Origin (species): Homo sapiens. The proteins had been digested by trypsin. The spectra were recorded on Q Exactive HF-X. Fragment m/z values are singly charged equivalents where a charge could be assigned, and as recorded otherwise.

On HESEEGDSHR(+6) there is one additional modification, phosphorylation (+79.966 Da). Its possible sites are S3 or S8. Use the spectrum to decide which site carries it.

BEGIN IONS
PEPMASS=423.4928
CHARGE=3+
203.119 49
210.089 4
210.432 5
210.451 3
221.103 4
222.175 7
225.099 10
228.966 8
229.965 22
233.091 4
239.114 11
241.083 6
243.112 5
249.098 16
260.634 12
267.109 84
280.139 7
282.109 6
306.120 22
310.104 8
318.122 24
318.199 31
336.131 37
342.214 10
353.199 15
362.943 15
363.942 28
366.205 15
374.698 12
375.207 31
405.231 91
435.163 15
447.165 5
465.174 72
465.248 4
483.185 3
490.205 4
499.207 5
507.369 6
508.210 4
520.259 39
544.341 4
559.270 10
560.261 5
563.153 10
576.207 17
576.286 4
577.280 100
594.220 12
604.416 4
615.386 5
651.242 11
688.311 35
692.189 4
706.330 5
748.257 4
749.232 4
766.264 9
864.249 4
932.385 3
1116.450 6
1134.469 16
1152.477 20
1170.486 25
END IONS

S3 is the modified position, so the peptide reads HES(ph)EEGDSHR(+6). The site that agrees with y3++ at 203.119, y3 at 405.231 and y5 at 577.280 is S3 and not S8.

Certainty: secure
Ion assignments:
m/z 203.119: y3++
m/z 225.099: internal SH
m/z 233.091: b4-H3PO4++
m/z 239.114: a2
m/z 249.098: b2-H2O
m/z 260.634: y4++
m/z 267.109: b2
m/z 280.139: y5-H2O++
m/z 318.199: y2
m/z 336.131: b3-H3PO4
m/z 405.231: y3
m/z 465.174: b4-H3PO4
m/z 520.259: y4
m/z 559.270: y5-H2O
m/z 560.261: y5-NH3
m/z 563.153: b4
m/z 577.280: y5
m/z 594.220: b5-H3PO4
m/z 651.242: b6-H3PO4
m/z 688.311: y6-H2O
m/z 692.189: b5
m/z 706.330: y6
m/z 766.264: b7-H3PO4
m/z 864.249: b7